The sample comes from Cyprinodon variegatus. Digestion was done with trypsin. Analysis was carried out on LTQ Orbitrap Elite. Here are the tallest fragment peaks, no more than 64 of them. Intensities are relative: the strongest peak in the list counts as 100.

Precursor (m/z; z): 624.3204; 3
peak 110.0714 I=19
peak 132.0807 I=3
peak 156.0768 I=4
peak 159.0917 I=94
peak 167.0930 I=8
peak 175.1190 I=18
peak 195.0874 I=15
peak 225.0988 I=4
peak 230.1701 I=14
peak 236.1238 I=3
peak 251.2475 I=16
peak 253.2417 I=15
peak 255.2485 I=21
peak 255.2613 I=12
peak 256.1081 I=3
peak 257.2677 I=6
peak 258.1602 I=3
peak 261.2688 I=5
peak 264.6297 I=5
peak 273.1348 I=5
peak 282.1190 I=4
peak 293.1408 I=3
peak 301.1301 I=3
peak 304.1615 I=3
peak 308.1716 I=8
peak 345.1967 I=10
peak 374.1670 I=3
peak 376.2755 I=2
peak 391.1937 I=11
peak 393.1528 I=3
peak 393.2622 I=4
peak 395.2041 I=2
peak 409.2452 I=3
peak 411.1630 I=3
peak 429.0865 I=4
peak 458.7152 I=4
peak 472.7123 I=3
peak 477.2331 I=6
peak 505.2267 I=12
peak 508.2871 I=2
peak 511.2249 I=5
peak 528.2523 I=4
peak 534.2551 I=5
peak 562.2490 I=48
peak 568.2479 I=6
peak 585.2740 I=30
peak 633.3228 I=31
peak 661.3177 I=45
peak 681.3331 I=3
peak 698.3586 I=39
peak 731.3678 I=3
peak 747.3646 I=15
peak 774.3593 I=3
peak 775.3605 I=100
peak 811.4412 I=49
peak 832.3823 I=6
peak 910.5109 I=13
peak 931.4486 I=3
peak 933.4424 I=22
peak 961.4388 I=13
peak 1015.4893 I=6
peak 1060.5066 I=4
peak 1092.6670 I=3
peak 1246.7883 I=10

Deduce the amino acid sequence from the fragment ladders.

The neutral mass of the precursor (m/z 624.3204, 3+) is 1869.939 Da.

Start at 19.018 (water plus a proton) and follow the y series from the C-terminus:
y1 175.1190: +156.1012 = R
y2 304.1615: +129.0425 = E
y3 391.1937: +87.0322 = S
y4 528.2523: +137.0586 = H
y5 585.2740: +57.0217 = G
y6 698.3586: +113.0846 = L/I
y7 811.4412: +113.0826 = L/I
y8 910.5109: +99.0697 = V
Remaining mass between the last y ion and MH+: 960.44 = a stretch that the mass alone does not identify

Starting from a proton (1.007), the b series reads from the N-terminus:
b1 345.1967: +344.1894 = D with the terminal +229.16
b2 505.2267: +160.0300 = C(+57.02)
b3 562.2490: +57.0223 = G
b4 661.3177: +99.0687 = V
b5 775.3605: +114.0428 = N
b6 961.4388: +186.0783 = W
b7 1060.5066: +99.0678 = V

(+229.16)-DC(+57.02)GVNWVILGHSER matches; calculated mass 1869.936 Da. The mass differences alone cannot distinguish L from I.

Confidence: near certain, 99%
Peak annotations:
y1	175.12
y2	304.16
y3	391.19
y4	528.25
y4++	264.63
y5	585.27
y5++	293.14
y6	698.36
y7	811.44
y8	910.51
b1	345.20
b2	505.23
b3	562.25
b4	661.32
b5	775.36
b6	961.44
b7	1060.51
y3-NH3	374.17
y4-NH3	511.22
y5-NH3	568.25
y6-NH3	681.33
a2	477.23
a3	534.26
a4	633.32
a5	747.36
a6	933.44
int(GH-CO)	167.09
int(GH)	195.09
int(HS)	225.10
int(NW-CO)	273.13
int(GHS)	282.12
int(NW)	301.13
int(LGH)	308.17
int(LGHS)	395.20
int(GHSE)	411.16
imm(H)	110.07
imm(W)	159.09
cleaved tag	230.17